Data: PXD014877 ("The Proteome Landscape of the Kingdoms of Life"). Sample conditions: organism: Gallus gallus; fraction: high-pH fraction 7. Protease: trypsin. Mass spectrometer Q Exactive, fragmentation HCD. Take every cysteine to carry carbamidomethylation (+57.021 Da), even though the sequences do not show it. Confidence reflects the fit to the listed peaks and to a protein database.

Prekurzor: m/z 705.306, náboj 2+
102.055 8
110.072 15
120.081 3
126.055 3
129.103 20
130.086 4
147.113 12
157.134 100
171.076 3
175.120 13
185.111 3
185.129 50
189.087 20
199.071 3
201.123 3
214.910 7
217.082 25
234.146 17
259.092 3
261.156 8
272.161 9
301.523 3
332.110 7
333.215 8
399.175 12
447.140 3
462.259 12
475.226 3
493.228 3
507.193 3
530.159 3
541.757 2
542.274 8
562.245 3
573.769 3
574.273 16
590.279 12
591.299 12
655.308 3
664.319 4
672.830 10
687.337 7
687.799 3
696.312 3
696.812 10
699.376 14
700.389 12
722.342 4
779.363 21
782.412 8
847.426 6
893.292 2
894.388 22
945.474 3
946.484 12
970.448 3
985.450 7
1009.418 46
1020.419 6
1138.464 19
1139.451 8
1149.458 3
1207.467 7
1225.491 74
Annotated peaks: 147.113: y1, 234.146: y2, 333.215: y3, 462.259: y4, 591.299: y5, 722.342: y6, 779.363: y7, 894.388: y8, 1009.418: y9, 1138.464: y10, 1225.491: y11, 185.129: b2, 272.161: b3, 129.103: y1-H2O, 130.086: y1-NH3, 574.273: y5-NH3, 157.134: a2, 696.312: precursor-H2O 2+, 189.087: int(SE-CO), 199.071: int(SE-H2O), 201.123: int(LS), 217.082: int(SE), 259.092: int(EE), 332.110: int(SED), 447.140: int(SEDD), 102.055: imm(E)
Putative peptide: ALSEDDGMEEVSK (confidence 99%)
Chemical formula: C56H92N14O26S
Matched intensity: 69%
Backbone bonds with an ion: 11 of 12
Measured neutral mass: 1408.597 Da
Stretches of unproven order: A1-L2